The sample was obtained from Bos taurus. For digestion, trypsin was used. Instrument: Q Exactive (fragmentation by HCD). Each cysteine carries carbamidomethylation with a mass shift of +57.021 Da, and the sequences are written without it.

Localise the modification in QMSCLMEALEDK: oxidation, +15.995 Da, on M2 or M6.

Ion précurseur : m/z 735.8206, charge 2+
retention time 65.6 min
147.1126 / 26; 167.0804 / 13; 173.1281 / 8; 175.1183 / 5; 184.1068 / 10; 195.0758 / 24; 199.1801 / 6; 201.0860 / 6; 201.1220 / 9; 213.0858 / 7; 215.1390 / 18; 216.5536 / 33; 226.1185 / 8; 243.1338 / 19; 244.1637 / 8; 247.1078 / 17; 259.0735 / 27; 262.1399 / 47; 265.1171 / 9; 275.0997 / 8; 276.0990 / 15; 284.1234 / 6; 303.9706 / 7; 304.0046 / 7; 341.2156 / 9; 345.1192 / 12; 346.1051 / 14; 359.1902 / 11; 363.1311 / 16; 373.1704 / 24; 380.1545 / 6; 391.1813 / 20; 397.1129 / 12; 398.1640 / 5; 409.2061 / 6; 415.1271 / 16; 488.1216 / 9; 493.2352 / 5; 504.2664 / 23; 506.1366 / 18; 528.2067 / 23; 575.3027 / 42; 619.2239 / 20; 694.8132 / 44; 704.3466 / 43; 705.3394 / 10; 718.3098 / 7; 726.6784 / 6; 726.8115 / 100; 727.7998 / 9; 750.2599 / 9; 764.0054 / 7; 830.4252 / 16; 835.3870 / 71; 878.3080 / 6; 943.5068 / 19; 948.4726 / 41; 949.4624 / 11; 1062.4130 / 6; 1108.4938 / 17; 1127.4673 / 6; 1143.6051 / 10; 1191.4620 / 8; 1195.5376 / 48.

The observation of y7 at 835.3870, y8 at 948.4726 and y10 at 1195.5376 is consistent with M2 and inconsistent with M6. The modification is placed on M2, which gives QM(+15.99)SCLMEALEDK.

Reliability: confident, 99%
Annotation:
precursor-18^2	726.8115
y7	835.3870
y10	1195.5376
y2	262.1399
y6	704.3466
y5	575.3027
y8	948.4726
b2-17	259.0735
y1	147.1126
y3-18	373.1704
y4	504.2664
y3	391.1813
b5-17	619.2239
internal LE	243.1338
internal LE-28	215.1390
b4-17	506.1366
y9	1108.4938
b3	363.1311
b2	276.0990
b3-17	346.1051
b3-18	345.1192
b6-17	750.2599
internal EA	201.0860